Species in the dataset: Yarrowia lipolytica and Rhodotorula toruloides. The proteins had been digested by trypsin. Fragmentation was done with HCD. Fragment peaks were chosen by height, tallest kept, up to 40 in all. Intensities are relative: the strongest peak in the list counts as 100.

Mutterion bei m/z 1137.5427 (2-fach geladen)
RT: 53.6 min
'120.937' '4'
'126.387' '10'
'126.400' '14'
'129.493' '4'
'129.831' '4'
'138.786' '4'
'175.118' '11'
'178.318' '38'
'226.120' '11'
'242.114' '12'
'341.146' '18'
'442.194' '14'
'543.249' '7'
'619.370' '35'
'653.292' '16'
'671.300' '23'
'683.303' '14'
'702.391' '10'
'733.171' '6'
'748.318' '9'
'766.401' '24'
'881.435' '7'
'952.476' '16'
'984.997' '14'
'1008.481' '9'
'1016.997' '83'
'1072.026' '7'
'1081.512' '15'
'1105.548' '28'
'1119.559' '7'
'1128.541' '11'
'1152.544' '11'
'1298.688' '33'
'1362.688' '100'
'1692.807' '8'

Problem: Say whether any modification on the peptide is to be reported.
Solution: Yes, list acetylation on the N-terminus and oxidation on M15.

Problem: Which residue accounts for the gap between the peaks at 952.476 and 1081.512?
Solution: The gap is 129.036, which matches glutamate (E), residue mass 129.043.

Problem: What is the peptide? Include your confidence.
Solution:
#1 (+42.01)-AQPQDTTQPLAEADM(+15.99)PPHIR, probability 99%

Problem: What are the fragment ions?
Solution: y12 = 1362.688, y18^2 = 1016.997, y5 = 619.370, y12-64 = 1298.688, precursor-64^2 = 1105.548, y6 = 766.401, internal PQDTTQ = 671.300, internal PQD = 341.146, y8 = 952.476, y9 = 1081.512, b6 = 683.303, internal PQDT = 442.194, y18-64^2 = 984.997, b2 = 242.114, precursor-18^2 = 1128.541, y1 = 175.118, y10 = 1152.544, internal QP = 226.120, y18-17^2 = 1008.481, y7 = 881.435, y19-18^2 = 1072.026